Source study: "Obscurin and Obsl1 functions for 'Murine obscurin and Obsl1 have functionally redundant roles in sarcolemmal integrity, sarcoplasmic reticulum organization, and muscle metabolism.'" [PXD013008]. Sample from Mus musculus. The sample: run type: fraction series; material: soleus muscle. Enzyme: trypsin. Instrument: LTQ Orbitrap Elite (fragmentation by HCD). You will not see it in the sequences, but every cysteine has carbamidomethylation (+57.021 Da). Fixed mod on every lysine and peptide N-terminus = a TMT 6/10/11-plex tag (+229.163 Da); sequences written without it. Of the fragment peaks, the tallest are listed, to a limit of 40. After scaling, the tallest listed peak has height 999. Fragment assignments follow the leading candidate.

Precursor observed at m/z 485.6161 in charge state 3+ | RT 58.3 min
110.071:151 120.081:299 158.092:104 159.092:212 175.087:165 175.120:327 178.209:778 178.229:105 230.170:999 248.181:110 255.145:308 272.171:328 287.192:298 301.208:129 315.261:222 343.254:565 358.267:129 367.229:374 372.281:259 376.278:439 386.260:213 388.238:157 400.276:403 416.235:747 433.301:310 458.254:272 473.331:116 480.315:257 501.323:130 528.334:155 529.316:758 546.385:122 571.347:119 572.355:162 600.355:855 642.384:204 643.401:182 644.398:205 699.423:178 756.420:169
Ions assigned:
  175.120 y1
  272.171 y2
  458.254 y3
  642.384 y5
  756.420 y6
  287.192 b1
  416.235 b2
  529.316 b3
  600.355 b4
  699.423 b5
  158.092 y1-NH3
  255.145 y2-NH3
  388.238 a2
  501.323 a3
  159.092 immonium W
  230.170 tag ion
Candidates, best first: {"GEIAVNALWPR": 0.99}
PTMs: only the fixed ones
Elemental formula: C64[13C]4H108N17[15N]O17
Cleavages seen: 9 of 10
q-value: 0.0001
Residues whose order the peaks leave open: A7-L8